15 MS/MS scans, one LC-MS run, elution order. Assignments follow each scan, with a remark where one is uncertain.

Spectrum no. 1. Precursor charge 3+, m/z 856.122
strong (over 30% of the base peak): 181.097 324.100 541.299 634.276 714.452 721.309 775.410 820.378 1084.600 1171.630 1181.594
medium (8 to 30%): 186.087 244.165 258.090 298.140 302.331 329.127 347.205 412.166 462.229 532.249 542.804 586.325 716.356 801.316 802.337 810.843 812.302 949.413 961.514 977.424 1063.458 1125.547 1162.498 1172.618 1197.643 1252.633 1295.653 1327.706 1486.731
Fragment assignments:
- 1084.60: y10
- 714.45: y6
- 1171.63: y11
- 542.80: y10^2+
- 716.36: b6-H2O
- 1125.55: b9
- 1295.65: b11
- 586.33: y11^2+
Sequence: VKETEFYDLLGVSPSADPQTIKK picked at isotope +1
Confidence: 0.90
Intensity explained: 23%
Residues the ladder does not order: V1-L9, L10-G11, P14-D17, P18-K23

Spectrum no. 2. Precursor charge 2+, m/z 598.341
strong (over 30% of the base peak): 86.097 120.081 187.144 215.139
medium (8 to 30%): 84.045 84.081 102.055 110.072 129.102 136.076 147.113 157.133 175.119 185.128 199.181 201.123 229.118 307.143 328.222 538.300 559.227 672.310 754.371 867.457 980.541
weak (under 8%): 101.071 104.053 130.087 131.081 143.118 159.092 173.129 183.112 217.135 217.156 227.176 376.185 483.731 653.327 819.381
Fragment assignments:
- 86.10: imm(L/I)
- 187.14: a2
- 215.14: b2
- 136.08: imm(Y)
- 867.46: y7
- 754.37: y6
- 980.54: y8
- 201.12: int(LS)
- 175.12: y1
- 538.30: y4
- 199.18: int(LL-CO)
- 328.22: b3
- 183.11: int(LS-H2O)
- 653.33: y5
- 227.18: int(LL)
- 173.13: int(LS-CO)
Sequence: TLLLTDYLSR picked at isotope +1
Confidence: 0.99
Intensity explained: 57%
Residues the ladder does not order: T1-L2, Y7-S9

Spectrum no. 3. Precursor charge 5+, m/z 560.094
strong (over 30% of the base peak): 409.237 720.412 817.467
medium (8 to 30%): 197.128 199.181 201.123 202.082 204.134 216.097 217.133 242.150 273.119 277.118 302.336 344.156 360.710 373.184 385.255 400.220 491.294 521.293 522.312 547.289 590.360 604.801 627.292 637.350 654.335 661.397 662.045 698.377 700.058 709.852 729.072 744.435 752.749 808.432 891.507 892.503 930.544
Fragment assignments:
- 817.47: y7
- 409.24: y7^2+
- 720.41: y6
- 202.08: int(NS)
- 385.26: y3
- 277.12: int(FE)
- 400.22: b5
- 698.38: b8
- 216.10: int(SQ)
- 344.16: int(SQQ)
- 242.15: b3
- 201.12: int(IS)
- 360.71: y6^2+
- 930.54: y8
- 273.12: int(NSA)
- 521.29: y9-NH3^2+
- 522.31: y4
- 637.35: y11^2+
Sequence: IAGSALNAYNSAFEISQQLPPTHPIR picked at isotope +1
Confidence: 0.65
Alternatives: IAGSALNAYN[Deamidated]SAFEISQQLPPTHPIR (0.15); IAGSALN[Deamidated]AYNSAFEISQQLPPTHPIR (0.05)
The extra dalton could be deamidation or an isotope peak.
Species: Giardia duodenalis

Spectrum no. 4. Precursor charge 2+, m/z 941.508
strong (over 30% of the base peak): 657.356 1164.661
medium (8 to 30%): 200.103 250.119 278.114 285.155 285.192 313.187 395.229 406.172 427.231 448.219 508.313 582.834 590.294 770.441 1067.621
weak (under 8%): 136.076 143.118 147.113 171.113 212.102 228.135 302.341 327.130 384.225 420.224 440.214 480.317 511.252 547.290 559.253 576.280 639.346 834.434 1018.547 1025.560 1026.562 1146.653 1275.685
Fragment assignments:
- 1164.66: y12
- 657.36: y7
- 508.31: int(PPTVI)
- 285.16: int(GIN)
- 313.19: b3
- 590.29: b5
- 582.83: y12^2+
- 770.44: y8
- 285.19: a3
- 427.23: b4
- 278.11: int(NY)
- 406.17: int(NYQ)
- 395.23: int(PPTV)
- 250.12: int(NY-CO)
- 200.10: b2
- 448.22: int(GINY)
- 1275.69: y13-NH3
- 171.11: int(GI)
- 143.12: int(GI-CO)
- 212.10: int(PGG)
- 228.14: int(IN)
- 136.08: imm(Y)
- 1146.65: y12-H2O
- 511.25: int(PGGDLA)
- 327.13: int(PGGD)
- 440.21: int(PGGDL)
- 639.35: y7-H2O
- 147.11: y1
Sequence: [Carbamyl]-VGINYQPPTVIPGGDLAK
Confidence: 0.90
Intensity explained: 85%
Species: Giardia duodenalis
Residues the ladder does not order: V1-G2, P7-V10, P12-A17

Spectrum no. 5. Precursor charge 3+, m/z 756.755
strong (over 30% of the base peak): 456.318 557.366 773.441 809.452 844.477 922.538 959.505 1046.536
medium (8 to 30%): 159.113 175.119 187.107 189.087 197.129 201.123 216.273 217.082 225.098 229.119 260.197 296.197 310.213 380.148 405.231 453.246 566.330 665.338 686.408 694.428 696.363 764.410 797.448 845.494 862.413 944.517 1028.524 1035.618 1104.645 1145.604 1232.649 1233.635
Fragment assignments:
- 1046.54: y10
- 456.32: y4
- 773.44: y7
- 809.45: b7
- 844.48: y8
- 922.54: b8
- 959.51: y9
- 557.37: y5
- 696.36: b6
- 1104.65: b10-H2O
- 217.08: int(SE)
- 201.12: a2
- 260.20: y2
- 686.41: y6
- 159.11: int(SV-CO)
- 187.11: int(SV)
- 566.33: int(PQNLL)
- 405.23: b7^2+
- 453.25: int(PQNL)
- 1035.62: b9
- 1145.60: y11
- 1028.52: y10-H2O
- 197.13: int(PV)
- 310.21: int(PVL)
- 229.12: b2
- 189.09: int(SE-CO)
Sequence: DLKPQNLLLSVSDASETPVLK picked at isotope +1
Confidence: 0.99
Intensity explained: 79%
Species: Giardia duodenalis
Residues the ladder does not order: D1-L2, K3-N6, P18-V19, L20-K21

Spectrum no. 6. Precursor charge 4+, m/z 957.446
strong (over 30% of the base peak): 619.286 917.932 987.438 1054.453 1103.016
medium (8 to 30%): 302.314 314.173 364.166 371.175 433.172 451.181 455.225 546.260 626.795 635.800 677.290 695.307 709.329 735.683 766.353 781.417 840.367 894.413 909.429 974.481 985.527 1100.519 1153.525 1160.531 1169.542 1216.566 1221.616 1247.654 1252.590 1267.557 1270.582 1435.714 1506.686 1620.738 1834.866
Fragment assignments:
- 619.29: y6
- 917.93: y17^2+
- 1103.02: y20^2+
- 1054.45: y10
- 987.44: b8
- 1100.52: b9
- 371.18: int(PC[Carbamidomethyl]I)
- 766.35: y7
- 894.41: y9
- 1620.74: b14
- 1270.58: b11-H2O
- 1834.87: y17
- 974.48: y18^2+
- 735.68: y20^3+
- 840.37: b7
- 1267.56: y12
- 709.33: b6
- 1506.69: b13
- 455.23: int(PNDK)
- 1153.53: y11
- 364.17: y3
- 1169.54: b10-H2O
- 635.80: b11-H2O^2+
- 909.43: y17-NH3^2+
Sequence: NNLTEHMFLSTFANPC[Carbamidomethyl]IPNDKLNVC[Carbamidomethyl]GAFPSAC[Carbamidomethyl]GK picked at isotope +2
Confidence: 0.55
Alternatives: NNLTEHMFLSTFAN[Deamidated]PC[Carbamidomethyl]IPNDKLNVC[Carbamidomethyl]GAFPSAC[Carbamidomethyl]GK picked at isotope +1 (0.35)
The extra dalton could be deamidation or an isotope peak.

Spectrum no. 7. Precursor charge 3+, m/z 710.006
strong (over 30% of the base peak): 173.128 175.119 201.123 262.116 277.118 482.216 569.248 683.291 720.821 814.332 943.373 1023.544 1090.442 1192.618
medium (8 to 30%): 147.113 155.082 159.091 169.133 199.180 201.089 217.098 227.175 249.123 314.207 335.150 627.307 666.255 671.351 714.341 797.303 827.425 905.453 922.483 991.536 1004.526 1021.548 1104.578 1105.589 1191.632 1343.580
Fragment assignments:
- 814.33: y6
- 683.29: y5
- 173.13: a2
- 1090.44: y8
- 201.12: b2
- 943.37: y7
- 277.12: int(FE)
- 569.25: y4
- 175.12: y1
- 720.82: y12^2+
- 482.22: y3
- 249.12: int(FE-CO)
- 1343.58: y11
- 159.09: imm(W)
- 314.21: b3
- 335.15: y2
- 797.30: y6-NH3
- 155.08: int(GP)
Sequence: TVIW[Oxidation]NGPPGVFEMNSFC[Carbamidomethyl]R picked at isotope +1
Confidence: 0.80
Alternatives: TVIWNGPP[Oxidation]GVFEMNSFC[Carbamidomethyl]R picked at isotope +1 (0.10)
Localization is not certain.

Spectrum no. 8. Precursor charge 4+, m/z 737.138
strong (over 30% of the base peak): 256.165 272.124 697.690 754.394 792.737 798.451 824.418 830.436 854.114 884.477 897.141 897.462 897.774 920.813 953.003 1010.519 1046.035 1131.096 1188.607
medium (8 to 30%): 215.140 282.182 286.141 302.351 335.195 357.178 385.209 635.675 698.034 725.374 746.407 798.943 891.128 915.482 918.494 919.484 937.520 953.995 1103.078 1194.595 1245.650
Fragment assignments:
- 854.11: y24^3+
- 1046.04: y19^2+
- 792.74: y22^3+
- 754.39: y21^3+
- 953.00: y17^2+
- 830.44: y23^3+
- 920.81: y26^3+
- 272.12: int(AEA)
- 1188.61: y22^2+
- 884.48: y16^2+
- 1010.52: y18^2+
- 798.45: y14^2+
- 256.17: b3
- 697.69: y19^3+
- 897.14: y25^3+
- 1131.10: y21^2+
- 385.21: b4
- 635.68: y17^3+
- 286.14: int(IDG)
- 357.18: int(AIDG)
Sequence: ALAEAIDGIADHGDAAQQLQQELAALRR picked at isotope +1
Confidence: 0.90
Intensity explained: 71%
Residues the ladder does not order: A1-L2, G8-I9, G13-D14, A15-R28

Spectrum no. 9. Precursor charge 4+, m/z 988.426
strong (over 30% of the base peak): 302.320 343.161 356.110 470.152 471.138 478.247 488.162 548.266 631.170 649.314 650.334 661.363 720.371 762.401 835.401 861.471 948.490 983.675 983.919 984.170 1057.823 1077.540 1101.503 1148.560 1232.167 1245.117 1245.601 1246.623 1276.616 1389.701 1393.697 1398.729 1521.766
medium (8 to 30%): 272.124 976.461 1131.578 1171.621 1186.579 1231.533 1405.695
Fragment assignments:
- 1148.56: y10
- 983.92: precursor-NH3^4+
- 1276.62: y11
- 984.17: precursor-NH3^4+ 13C
- 835.40: y7
- 1245.12: y21^2+
- 1057.82: y27^3+
- 948.49: y8
- 478.25: y4
- 471.14: b4-NH3
- 983.68: precursor-H2O^4+
- 488.16: b4
- 720.37: y6
- 1389.70: y12
- 1101.50: y28^3+
- 631.17: b5-NH3
- 470.15: b4-H2O
- 356.11: b3-NH3
- 976.46: y25^3+
- 1231.53: y31^3+
Sequence: QEDDC[Carbamidomethyl]MDEDVSHPYYAAYKNEIQAELDEIATMR picked at isotope +1
Confidence: 0.80
Alternatives: QEDDC[Carbamidomethyl]MDEDVSHPYYAAYKN[Deamidated]EIQAELDEIATMR (0.05)
The extra dalton could be deamidation or an isotope peak.

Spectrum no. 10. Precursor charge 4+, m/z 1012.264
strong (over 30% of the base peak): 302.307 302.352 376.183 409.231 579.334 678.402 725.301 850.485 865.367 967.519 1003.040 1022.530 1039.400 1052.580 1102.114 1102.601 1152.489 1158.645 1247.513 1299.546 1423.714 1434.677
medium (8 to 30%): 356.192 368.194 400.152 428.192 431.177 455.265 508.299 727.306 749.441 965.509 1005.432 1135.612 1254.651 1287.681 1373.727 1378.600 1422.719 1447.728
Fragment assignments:
- 725.30: b6
- 1052.58: y20^2+
- 1102.11: y21^2+
- 1003.04: y19^2+
- 1022.53: y10
- 678.40: y6
- 579.33: y5
- 850.49: y8
- 1299.55: b11
- 1152.49: b10
- 1039.40: b9
- 967.52: y18^2+
- 409.23: y3
- 1158.65: y22^2+
- 865.37: b15^2+
- 1287.68: y24^2+
- 1373.73: y26^2+
- 727.31: b13-H2O^2+
- 965.51: y9
- 1135.61: y11
- 431.18: b8-H2O^2+
- 749.44: y7
- 508.30: y4
- 428.19: int(PGC[Carbamidomethyl]L)
Sequence: LHQC[Carbamidomethyl]ADPGC[Carbamidomethyl]LFTAEELVVATTRPETIIGDTAVAVHPR picked at isotope +1
Confidence: 0.99
Intensity explained: 66%
Residues the ladder does not order: L1-D6, P7-C9, T12-A13, T20-I26, H35-R37

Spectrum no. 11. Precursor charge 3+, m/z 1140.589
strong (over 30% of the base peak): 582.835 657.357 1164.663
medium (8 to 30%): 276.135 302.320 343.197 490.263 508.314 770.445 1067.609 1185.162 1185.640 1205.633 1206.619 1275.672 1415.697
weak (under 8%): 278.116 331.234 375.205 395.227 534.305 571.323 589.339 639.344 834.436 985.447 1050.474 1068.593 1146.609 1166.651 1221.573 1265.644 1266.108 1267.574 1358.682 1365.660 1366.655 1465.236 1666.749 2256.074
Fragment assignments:
- 1164.66: y12
- 657.36: y7
- 582.84: y12^2+
- 343.20: b3
- 1067.61: y11
- 770.45: y8
- 508.31: int(PPTVI)
- 490.26: b4
- 1185.64: y23^2+
- 276.14: int(QF)
- 1358.68: y25^2+
- 1265.64: y24^2+
- 2256.07: b19
- 395.23: int(PPTV)
- 639.34: y7-H2O
- 1050.47: b8
- 589.34: b5
- 331.23: y3
- 375.21: int(QFV)
- 571.32: b5-H2O
- 534.31: y11^2+
Sequence: TIQFVDWC[Carbamidomethyl]PTGFKVGIN[Deamidated]YQPPTVIPGGDLAK
Confidence: 0.45
Alternatives: TIQFVDWC[Carbamidomethyl]PTGFKVGINYQPPTVIPGGDLAK picked at isotope +1 (0.35); TIQFVDWC[Carbamidomethyl]PTGFKVGINYQ[Deamidated]PPTVIPGGDLAK (0.05)
The extra dalton could be deamidation or an isotope peak.
Species: Giardia duodenalis

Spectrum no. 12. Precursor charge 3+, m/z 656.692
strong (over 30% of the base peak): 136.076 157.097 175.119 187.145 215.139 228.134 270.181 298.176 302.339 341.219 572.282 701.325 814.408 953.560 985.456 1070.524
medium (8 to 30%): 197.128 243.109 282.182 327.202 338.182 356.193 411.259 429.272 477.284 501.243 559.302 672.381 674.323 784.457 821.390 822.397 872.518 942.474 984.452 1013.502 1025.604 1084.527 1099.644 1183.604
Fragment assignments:
- 701.33: y5
- 814.41: y6
- 1070.52: y9
- 572.28: y4
- 228.13: int(LN)
- 215.14: b2
- 136.08: imm(Y)
- 175.12: y1
- 298.18: b3-H2O
- 187.15: a2
- 341.22: int(ILN)
- 942.47: y7
- 501.24: y3
- 411.26: b4-H2O
- 429.27: b4
- 338.18: y2
- 197.13: b2-H2O
- 784.46: b7
- 1013.50: y8
- 243.11: int(NQ)
- 356.19: int(LNQ)
- 1025.60: b10
- 1183.60: y10
Sequence: ITTILNQLGAQLEAYYR picked at isotope +1
Confidence: 0.99
Intensity explained: 63%
Residues the ladder does not order: I1-T2, T3-I4, L5-Q7

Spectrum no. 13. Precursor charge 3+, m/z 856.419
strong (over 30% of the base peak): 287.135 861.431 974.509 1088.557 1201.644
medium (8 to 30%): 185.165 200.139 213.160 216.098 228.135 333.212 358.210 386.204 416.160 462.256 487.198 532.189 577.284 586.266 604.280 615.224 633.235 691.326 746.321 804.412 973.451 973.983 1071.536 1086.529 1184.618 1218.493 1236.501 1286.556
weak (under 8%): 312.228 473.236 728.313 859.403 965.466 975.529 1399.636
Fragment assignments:
- 861.43: y8
- 1088.56: y10
- 287.14: b4
- 974.51: y9
- 1201.64: y11
- 216.10: b3
- 386.20: b5
- 691.33: y6
- 804.41: y7
- 358.21: a5
- 586.27: b7-H2O
- 604.28: b7
- 228.14: int(LN)
- 333.21: y3
- 462.26: y4
- 200.14: int(LN-CO)
- 1071.54: y10-NH3
- 1184.62: y11-NH3
- 577.28: y5
- 473.24: b6
Sequence: SGAAVSMPGMM[Oxidation]DTILNLGLNDESVK picked at isotope +1
Confidence: 0.45
Alternatives: SGAAVSMPGM[Oxidation]MDTILNLGLNDESVK picked at isotope +1 (0.40); SGAAVSM[Oxidation]PGMMDTILNLGLNDESVK picked at isotope +1 (0.05)
Localization is not certain.
Species: Giardia duodenalis

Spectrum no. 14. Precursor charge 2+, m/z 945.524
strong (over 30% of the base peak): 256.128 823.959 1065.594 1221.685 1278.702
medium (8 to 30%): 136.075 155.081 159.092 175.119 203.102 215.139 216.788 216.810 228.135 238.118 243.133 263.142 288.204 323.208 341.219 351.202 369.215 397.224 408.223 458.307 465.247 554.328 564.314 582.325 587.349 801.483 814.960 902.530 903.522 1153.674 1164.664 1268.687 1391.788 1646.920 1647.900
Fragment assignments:
- 823.96: y16^2+
- 1278.70: y12
- 1065.59: y9
- 256.13: int(PGT)
- 1221.69: y11
- 1391.79: y13
- 902.53: y8
- 458.31: y4
- 215.14: a2
- 238.12: int(PGT-H2O)
- 175.12: y1
- 814.96: y16-H2O^2+
- 369.22: int(PGTL)
- 1164.66: y10
- 155.08: int(PG)
- 1646.92: y16
- 801.48: y7
- 243.13: b2
- 587.35: y5
- 203.10: int(TT)
- 288.20: y2
- 136.08: imm(Y)
- 228.14: int(LGG)
Sequence: LEPGTLGGVYTTLEGLLR picked at isotope +1
Confidence: 0.99
Intensity explained: 75%
Species: Giardia duodenalis
Residues the ladder does not order: L1-E2, P3-T5, T12-L13, G15-L16

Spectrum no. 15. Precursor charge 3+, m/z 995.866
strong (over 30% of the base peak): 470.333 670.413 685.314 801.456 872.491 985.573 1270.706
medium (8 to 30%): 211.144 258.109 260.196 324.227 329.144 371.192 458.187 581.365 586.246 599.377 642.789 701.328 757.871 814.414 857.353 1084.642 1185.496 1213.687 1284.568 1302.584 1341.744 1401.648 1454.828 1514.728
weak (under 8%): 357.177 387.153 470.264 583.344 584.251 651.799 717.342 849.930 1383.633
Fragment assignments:
- 470.33: y4
- 985.57: y19^2+
- 685.31: b6
- 670.41: y6
- 599.38: y5
- 1401.65: b14
- 586.25: b5
- 260.20: y2
- 1302.58: b13
- 581.37: y5-H2O
- 1514.73: b15
- 1284.57: b13-H2O
- 371.19: int(LAGE)
- 1185.50: b12-H2O
- 211.14: int(PL)
- 258.11: int(QE)
- 329.14: b3
- 324.23: int(PLL)
- 458.19: b4
- 1383.63: b14-H2O
- 387.15: int(QEE)
- 357.18: int(EQV)
Sequence: AQEEQVGDGTTSVVILAGEVIAM[Oxidation]AEPLLK picked at isotope +1
Confidence: 0.90
Intensity explained: 55%
Residues the ladder does not order: A1-E3, G7-T10, T11-V13, L16-M23, P26-L27, L28-K29

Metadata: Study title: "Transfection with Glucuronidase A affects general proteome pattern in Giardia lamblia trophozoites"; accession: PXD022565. The sample comes from Giardia duodenalis assemblage B. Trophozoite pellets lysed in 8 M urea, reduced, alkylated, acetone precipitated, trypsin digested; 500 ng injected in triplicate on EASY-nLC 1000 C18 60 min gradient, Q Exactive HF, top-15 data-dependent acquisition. Experimental condition: strain: WBC6; material: trophozoites; genotype: wild type (untransfected); medium: modified TYI-S-33. The proteins had been digested by trypsin. These are HCD spectra acquired on Q Exactive HF.